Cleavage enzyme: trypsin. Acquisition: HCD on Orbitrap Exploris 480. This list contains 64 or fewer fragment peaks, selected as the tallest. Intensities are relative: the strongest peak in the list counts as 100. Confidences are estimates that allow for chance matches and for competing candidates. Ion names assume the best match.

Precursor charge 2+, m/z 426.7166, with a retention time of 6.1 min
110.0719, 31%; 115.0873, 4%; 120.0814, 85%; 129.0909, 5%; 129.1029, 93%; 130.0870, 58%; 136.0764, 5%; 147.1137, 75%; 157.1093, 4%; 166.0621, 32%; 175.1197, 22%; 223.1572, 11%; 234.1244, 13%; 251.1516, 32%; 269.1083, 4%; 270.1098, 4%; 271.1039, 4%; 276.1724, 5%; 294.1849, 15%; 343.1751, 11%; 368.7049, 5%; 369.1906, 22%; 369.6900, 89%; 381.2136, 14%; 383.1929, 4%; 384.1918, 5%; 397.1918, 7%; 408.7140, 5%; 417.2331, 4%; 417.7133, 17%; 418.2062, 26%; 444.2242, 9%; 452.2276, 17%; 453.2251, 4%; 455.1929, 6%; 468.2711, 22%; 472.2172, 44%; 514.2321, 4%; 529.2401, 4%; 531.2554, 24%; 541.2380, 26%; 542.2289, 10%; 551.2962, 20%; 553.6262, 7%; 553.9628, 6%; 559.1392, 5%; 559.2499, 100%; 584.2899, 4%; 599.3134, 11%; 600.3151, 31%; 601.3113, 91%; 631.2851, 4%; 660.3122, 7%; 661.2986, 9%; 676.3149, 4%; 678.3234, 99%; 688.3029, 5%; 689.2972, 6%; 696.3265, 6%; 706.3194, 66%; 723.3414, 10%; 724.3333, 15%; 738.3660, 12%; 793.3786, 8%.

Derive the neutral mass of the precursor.
The neutral mass is 851.419 Da, from (m/z − 1.00728) × 2.

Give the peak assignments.
* 120.0814 = imm(F)
* 129.1029 = y1-H2O
* 130.0870 = y1-NH3
* 147.1137 = y1
* 276.1724 = y2-H2O
* 294.1849 = y2
* 343.1751 = b3
* 381.2136 = y3
* 417.7133 = precursor-H2O^2+
* 418.2062 = precursor-NH3^2+
* 444.2242 = a4
* 455.1929 = b4-NH3
* 472.2172 = b4
* 531.2554 = a5
* 541.2380 = b5-H2O
* 542.2289 = b5-NH3
* 559.2499 = b5
* 678.3234 = a6
* 688.3029 = b6-H2O
* 689.2972 = b6-NH3
* 696.3265 = y6
* 706.3194 = b6

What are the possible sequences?
RGEESFK (95%)